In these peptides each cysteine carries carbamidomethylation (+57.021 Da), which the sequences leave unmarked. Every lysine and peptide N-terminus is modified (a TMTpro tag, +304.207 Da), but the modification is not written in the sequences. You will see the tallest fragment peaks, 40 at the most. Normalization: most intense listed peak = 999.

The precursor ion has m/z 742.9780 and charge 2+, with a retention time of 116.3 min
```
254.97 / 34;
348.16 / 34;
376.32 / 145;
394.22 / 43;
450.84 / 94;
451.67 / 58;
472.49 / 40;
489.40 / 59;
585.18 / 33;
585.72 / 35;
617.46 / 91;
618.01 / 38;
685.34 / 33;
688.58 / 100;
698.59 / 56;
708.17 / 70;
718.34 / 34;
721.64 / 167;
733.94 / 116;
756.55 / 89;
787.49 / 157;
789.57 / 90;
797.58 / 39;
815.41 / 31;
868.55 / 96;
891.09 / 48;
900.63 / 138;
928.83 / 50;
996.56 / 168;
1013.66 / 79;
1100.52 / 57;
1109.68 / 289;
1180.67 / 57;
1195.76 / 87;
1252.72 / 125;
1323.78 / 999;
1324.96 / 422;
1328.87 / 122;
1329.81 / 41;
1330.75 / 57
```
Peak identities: y5 585.18 | y6 698.59 | y7 797.58 | y8 868.55 | y9 996.56 | y10 1109.68 | b1 376.32 | b2 489.40 | b3 617.46 | b4 688.58 | b5 787.49 | b6 900.63 | b7 1013.66 | b8 1100.52 | b9-H2O 1195.76 | a1 348.16 | p-H2O++ 733.94
Leading candidate: ALQAVILSLPR
P(correct): 0.99
Alternative assignments: -
PTMs: only the fixed ones
Elemental formula: C62[13C]7H122N16[15N]2O17
Precursor mass error: +0.2 ppm
Explained intensity: 39%
From protein: IQ motif and SEC7 domain-containing protein 3 (Iqsec3, Q3TES0)
Stretches of unproven order: L9-R11

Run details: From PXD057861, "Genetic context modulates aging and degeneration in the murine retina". The sample derives from Mus musculus. Conditions of this sample: material: retina; mixed conditions: nine mouse strains at 4, 12 and 18 months, both sexes, plus pooled carrier channel. Digestion protease: trypsin. Spectra were recorded on Orbitrap Eclipse using CID fragmentation. MS2 resolution: low (0.5 m/z tolerance).